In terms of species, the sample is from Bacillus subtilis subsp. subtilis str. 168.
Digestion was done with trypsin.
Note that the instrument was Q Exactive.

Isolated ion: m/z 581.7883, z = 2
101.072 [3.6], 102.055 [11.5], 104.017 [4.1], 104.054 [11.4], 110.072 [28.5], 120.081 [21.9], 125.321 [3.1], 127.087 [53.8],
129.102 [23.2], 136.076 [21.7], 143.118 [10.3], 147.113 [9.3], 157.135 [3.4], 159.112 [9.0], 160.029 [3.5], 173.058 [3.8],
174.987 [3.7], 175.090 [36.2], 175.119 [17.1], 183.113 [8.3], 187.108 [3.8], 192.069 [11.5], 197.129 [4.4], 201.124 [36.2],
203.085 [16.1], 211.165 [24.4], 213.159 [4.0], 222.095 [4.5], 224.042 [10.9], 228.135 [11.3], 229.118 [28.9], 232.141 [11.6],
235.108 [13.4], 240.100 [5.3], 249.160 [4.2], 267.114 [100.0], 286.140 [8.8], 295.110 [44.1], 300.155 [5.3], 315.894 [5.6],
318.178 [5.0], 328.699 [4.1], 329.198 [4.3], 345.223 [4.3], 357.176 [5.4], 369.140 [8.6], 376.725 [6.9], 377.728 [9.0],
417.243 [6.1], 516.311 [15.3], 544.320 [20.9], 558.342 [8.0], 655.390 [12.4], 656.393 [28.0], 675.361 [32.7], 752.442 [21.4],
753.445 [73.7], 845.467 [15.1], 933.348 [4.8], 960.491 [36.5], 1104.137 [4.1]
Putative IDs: {"AMDGLMAQIGR": 0.99}
Modifications: none
Calculated monoisotopic mass: 1161.5634 Da
Error: -1.2 ppm
Matched intensity: 22%
Backbone bonds with an ion: 7 of 10
Taxon: Bacillus subtilis
Measured neutral mass: 1161.562 Da
Explained peaks: 101.072 [immonium Q], 104.054 [immonium M], 175.090 [a2], 175.119 [y1], 203.085 [b2], 232.141 [y2], 286.140 [DGL internal], 345.223 [y3], 544.320 [y5], 675.361 [y6], 845.467 [y8], 960.491 [y9]